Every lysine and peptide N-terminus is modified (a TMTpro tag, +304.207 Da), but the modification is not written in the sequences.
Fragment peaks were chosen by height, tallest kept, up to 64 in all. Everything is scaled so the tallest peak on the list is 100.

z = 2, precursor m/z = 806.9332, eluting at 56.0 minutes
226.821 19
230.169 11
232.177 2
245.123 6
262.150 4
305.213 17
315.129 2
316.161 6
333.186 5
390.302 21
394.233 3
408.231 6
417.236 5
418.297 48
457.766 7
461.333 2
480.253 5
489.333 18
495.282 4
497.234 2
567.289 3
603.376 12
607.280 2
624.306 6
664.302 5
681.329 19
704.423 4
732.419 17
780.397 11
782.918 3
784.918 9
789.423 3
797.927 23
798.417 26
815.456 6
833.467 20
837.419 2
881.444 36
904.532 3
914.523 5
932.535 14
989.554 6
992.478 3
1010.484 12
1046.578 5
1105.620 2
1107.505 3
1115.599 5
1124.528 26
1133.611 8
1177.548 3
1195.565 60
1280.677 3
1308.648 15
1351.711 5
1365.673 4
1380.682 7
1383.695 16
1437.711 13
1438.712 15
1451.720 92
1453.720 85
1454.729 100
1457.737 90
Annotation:
y12 1195.565
b1 418.297
y9 881.444
y11 1124.528
p-NH3^2 798.417
p-H2O^2 797.927
a1 390.302
b5 833.467
y7 681.329
b2 489.333
b4 732.419
cleaved tag 305.213
b6 932.535
y10 1010.484
b3 603.376
y8 780.397
b9 1133.611
b5-H2O 815.456
y6 624.306
y2-NH3 245.123
b7 989.554
y3-NH3 316.161
b11 1351.711
b6-H2O 914.523
b8 1046.578
y7-NH3 664.302
y3 333.186
y4 480.253
b9-H2O 1115.599
a4 704.423
y2 262.150
y11-NH3 1107.505
y5 567.289
y10-H2O 992.478
b10 1280.677
y12-H2O 1177.548
y10-NH3^2 497.234
a9 1105.620
int ANE 315.129
y6-NH3 607.280
Best hit: LANETVGGSFASR
Confidence: 99%
Modifications: only the fixed ones
Chemical formula: C63[13C]7H114N18[15N]2O23
Calculated mass: 1611.8541 Da
Precursor mass error: -1.4 ppm
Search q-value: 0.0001
Protein match: Peptidase, M16 family (Bd1078, Q6MNZ4)
Protein positions: 307-319
Observed mass: 1611.852 Da

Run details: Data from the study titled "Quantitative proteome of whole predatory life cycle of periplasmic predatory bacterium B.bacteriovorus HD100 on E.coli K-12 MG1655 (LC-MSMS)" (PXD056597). The sample was prepared from Bdellovibrio bacteriovorus HD100. Sample details: strain: HD100 and K-12 MG1655; material: cell pellet; genotype: wild type; medium: Ca/HEPES buffer. The digestion used trypsin. Acquisition instrument: Orbitrap Fusion Lumos.